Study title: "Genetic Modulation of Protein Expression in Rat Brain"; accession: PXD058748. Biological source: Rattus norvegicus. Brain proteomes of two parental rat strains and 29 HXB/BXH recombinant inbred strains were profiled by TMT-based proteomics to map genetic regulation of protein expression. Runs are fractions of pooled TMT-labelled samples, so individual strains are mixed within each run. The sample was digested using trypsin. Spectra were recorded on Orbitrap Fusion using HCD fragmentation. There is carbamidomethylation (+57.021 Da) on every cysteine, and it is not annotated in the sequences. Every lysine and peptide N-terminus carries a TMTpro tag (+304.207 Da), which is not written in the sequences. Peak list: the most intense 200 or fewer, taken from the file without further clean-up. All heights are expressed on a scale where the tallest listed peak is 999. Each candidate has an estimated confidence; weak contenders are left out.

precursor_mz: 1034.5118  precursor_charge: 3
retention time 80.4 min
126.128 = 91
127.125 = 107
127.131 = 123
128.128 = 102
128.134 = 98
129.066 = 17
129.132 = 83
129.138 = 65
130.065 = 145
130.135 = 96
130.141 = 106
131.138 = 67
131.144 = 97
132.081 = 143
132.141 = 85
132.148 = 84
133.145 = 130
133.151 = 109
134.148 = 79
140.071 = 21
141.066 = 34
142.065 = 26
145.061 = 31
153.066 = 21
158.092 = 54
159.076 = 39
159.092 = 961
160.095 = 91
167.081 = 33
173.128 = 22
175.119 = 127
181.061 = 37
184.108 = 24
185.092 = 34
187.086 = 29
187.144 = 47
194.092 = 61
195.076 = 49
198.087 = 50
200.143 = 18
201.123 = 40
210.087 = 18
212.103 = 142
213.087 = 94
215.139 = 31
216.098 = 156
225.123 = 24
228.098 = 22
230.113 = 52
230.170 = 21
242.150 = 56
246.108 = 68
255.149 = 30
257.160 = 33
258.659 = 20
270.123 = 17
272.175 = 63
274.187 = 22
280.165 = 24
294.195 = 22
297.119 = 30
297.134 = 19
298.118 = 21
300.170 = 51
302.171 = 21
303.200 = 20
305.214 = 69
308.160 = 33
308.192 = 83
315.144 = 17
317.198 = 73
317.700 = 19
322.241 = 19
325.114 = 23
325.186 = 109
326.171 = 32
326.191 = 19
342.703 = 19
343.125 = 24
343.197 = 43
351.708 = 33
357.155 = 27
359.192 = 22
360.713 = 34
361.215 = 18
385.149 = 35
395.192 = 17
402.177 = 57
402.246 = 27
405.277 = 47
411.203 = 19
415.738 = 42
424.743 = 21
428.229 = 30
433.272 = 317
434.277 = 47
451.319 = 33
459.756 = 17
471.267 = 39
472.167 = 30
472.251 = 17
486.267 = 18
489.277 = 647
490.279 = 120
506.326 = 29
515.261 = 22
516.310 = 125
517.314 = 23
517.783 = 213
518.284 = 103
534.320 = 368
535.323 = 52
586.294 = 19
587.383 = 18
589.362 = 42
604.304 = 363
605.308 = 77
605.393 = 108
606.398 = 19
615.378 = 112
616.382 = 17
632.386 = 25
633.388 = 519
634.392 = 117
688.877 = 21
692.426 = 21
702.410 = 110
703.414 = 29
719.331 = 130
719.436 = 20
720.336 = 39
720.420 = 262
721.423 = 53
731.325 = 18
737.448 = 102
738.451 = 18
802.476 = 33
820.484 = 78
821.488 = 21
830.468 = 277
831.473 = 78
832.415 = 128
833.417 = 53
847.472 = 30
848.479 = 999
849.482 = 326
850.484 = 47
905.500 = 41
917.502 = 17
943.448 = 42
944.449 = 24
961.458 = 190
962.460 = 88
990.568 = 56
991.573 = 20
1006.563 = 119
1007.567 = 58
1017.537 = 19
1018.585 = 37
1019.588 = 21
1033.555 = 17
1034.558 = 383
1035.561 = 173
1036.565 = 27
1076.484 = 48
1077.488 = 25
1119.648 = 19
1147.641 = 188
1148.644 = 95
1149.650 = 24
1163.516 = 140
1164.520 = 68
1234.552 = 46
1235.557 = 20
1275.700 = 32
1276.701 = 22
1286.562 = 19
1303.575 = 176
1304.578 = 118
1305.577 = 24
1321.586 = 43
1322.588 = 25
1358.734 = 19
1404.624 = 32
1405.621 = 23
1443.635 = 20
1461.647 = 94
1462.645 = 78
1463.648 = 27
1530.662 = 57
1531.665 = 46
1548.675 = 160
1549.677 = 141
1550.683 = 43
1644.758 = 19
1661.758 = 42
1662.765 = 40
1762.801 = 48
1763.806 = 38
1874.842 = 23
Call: QTVSQWLQTLSGM[Oxidation]SASDELDDSQVR, probability 90%
Mass error: +6.2 ppm
Explained intensity: 78%
Cleavages seen: 19 of 24
Precursor neutral mass: 3100.514 Da
Residues whose order the peaks leave open: W6-L7, T9-M13
Peak identities: 175.119 y1, 274.187 y2, 402.246 y3, 489.277 y4, 604.304 y5, 719.331 y6, 832.415 y7, 961.458 y8, 1076.484 y9, 1163.516 y10, 1234.552 y11, 1321.586 y12, 433.272 b1, 534.320 b2, 633.388 b3, 720.420 b4, 848.479 b5, 1147.641 b7, 1275.700 b8, 158.092 y1-NH3, 257.160 y2-NH3, 471.267 y4-H2O, 472.251 y4-NH3, 586.294 y5-H2O, 943.448 y8-H2O, 1303.575 y12-H2O, 1404.624 y13-CH4SO, 1461.647 y14-CH4SO, 1548.675 y15-CH4SO, 1661.758 y16-CH4SO, 1762.801 y17-CH4SO, 516.310 b2-H2O, 615.378 b3-H2O, 702.410 b4-H2O, 830.468 b5-H2O, 1017.537 b6-NH3, 1358.734 b9-H2O, 405.277 a1, 506.326 a2, 605.393 a3, 692.426 a4, 820.484 a5, 1119.648 a7, 141.066 int SA-H2O, 145.061 int SG, 159.076 int SA, 173.128 int TV-CO, 187.144 int TL-CO, 198.087 int SQ-H2O, 201.123 int TV, 212.103 int QT-H2O, 215.139 int TL, 216.098 int SQ, 228.098 int SAS-H2O, 230.113 int QT, 242.150 int LQ, 246.108 int SAS, 272.175 int WL-CO, 300.170 int WL, 302.171 int TLS, 315.144 int QW, 325.186 int LQT-H2O, 343.197 int LQT, 359.192 int TLSG, 402.177 int SQW, 428.229 int QWL, 515.261 int SQWL, 159.092 imm. W, 305.214 cleaved tag, 126.128 reporter ion, 127.125 reporter ion, 127.131 reporter ion, 128.128 reporter ion, 128.134 reporter ion, 129.132 reporter ion, 129.138 reporter ion, 130.135 reporter ion, 130.141 reporter ion, 131.138 reporter ion, 131.144 reporter ion, 132.141 reporter ion, 132.148 reporter ion, 133.145 reporter ion, 133.151 reporter ion, 134.148 reporter ion, 160.095 imm. W M+1, 326.191 int LQT-H2O M+1, 434.277 b1 M+1, 490.279 y4 M+1, 517.314 b2-H2O M+1, 535.323 b2 M+1, 605.308 y5 M+1, 606.398 a3 M+1, 616.382 b3-H2O M+1, 634.392 b3 M+1, 703.414 b4-H2O M+1, 720.336 y6 M+1, 721.423 b4 M+1, 821.488 a5 M+1, 831.473 b5-H2O M+1, 833.417 y7 M+1, 849.482 b5 M+1, 850.484 b5 M+2, 944.449 y8-H2O M+1, 962.460 y8 M+1, 1077.488 y9 M+1, 1148.644 b7 M+1, 1149.650 b7 M+2, 1164.520 y10 M+1, 1235.557 y11 M+1, 1276.701 b8 M+1, 1304.578 y12-H2O M+1, 1305.577 y12-H2O M+2, 1322.588 y12 M+1, 1405.621 y13-CH4SO M+1, 1462.645 y14-CH4SO M+1, 1463.648 y14-CH4SO M+2, 1549.677 y15-CH4SO M+1, 1550.683 y15-CH4SO M+2, 1662.765 y16-CH4SO M+1, 1763.806 y17-CH4SO M+1